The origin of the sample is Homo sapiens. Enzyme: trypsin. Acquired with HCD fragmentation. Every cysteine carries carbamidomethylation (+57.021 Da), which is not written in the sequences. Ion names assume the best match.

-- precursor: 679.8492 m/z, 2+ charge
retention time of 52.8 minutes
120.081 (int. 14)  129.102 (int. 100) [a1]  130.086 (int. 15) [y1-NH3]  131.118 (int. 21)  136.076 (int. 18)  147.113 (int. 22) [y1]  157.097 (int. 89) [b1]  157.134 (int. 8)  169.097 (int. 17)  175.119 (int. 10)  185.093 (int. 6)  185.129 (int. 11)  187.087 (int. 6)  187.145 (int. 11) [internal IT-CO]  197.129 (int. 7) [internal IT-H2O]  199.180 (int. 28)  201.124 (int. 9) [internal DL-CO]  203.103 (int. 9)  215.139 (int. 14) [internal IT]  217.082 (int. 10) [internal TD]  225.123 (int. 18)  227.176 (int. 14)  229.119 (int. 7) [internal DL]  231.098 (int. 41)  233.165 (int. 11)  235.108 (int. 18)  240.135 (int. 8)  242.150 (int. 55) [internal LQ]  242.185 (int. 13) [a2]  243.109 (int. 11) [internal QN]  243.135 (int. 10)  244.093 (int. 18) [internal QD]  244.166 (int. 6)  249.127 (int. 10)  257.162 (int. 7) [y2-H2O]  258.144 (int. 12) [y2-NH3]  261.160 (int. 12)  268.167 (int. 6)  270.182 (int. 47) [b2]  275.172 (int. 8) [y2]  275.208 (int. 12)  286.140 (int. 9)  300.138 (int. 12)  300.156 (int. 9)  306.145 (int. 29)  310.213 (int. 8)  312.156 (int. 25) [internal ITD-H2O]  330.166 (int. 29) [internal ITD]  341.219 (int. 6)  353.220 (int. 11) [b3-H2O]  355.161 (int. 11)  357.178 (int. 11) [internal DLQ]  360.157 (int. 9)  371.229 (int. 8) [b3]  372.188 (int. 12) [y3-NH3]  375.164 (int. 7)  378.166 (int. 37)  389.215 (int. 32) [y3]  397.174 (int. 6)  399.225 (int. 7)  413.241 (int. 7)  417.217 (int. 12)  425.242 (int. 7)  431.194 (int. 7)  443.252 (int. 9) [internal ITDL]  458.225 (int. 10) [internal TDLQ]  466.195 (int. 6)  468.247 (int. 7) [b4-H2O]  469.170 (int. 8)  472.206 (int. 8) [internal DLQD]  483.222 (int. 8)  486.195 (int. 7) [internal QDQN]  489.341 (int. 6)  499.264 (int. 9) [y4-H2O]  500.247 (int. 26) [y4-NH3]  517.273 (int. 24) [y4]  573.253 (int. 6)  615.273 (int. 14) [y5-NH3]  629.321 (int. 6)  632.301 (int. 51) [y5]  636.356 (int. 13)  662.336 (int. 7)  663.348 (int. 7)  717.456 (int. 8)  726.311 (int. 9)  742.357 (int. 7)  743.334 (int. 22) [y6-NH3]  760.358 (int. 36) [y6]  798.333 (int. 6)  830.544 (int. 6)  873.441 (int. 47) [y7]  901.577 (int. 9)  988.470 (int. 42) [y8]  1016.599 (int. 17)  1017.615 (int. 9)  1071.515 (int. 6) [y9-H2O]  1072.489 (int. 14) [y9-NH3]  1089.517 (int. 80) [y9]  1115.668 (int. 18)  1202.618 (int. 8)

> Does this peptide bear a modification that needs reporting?
Reportable modification: yes; carbamylation on the N-terminus.

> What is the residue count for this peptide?
Number of residues: 11.

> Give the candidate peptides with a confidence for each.
[Carbamyl]-LITDLQDQNQK (secure, 99%)

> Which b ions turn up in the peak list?
b1, b2 and b3.

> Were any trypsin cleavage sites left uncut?
The peptide contains none.